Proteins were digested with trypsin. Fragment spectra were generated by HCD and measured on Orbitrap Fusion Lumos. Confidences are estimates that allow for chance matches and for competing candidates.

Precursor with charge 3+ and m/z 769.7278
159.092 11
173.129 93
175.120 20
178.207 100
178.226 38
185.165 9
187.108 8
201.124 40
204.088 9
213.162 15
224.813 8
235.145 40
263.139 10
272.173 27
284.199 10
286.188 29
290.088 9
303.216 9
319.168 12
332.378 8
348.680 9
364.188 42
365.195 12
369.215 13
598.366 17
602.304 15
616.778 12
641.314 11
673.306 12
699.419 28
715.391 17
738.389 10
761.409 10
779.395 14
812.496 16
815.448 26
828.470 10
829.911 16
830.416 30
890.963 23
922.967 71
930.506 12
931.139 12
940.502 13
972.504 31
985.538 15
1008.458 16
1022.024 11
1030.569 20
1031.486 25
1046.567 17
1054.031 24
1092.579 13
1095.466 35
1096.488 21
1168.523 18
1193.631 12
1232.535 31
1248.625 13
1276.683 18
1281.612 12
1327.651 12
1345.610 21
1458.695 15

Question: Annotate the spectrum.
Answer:
* 173.129 = a2
* 922.967 = y17^2
* 364.188 = b3
* 201.124 = b2
* 1095.466 = y10
* 1232.535 = y11
* 972.504 = y18^2
* 830.416 = y15^2 isotope
* 1054.031 = y19^2
* 890.963 = y17-CH4SO^2
* 1345.610 = y12
* 175.120 = y1
* 829.911 = y15^2
* 1008.458 = y9
* 1458.695 = y13
* 779.395 = y14^2
* 940.502 = y18-CH4SO^2
* 616.778 = y11^2
* 673.306 = y12^2
* 641.314 = y12-CH4SO^2

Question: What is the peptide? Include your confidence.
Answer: SLYVSVTVILHSGSDM[Oxidation]VQAER
Reliability: 99%
Close rivals: none

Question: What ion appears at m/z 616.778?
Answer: At m/z 616.778: y11^2, corresponding to the last 11 residues (HSGSDMVQAER), charge 2+.

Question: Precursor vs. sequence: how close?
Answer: The theoretical m/z is 769.7265, which gives an error of +1.7 ppm.

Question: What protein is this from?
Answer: Complement C3 (C3, H9EXI6), residues 323 to 343; the same sequence is also encoded elsewhere (other genes: 1).

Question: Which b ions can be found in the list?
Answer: b2 and b3.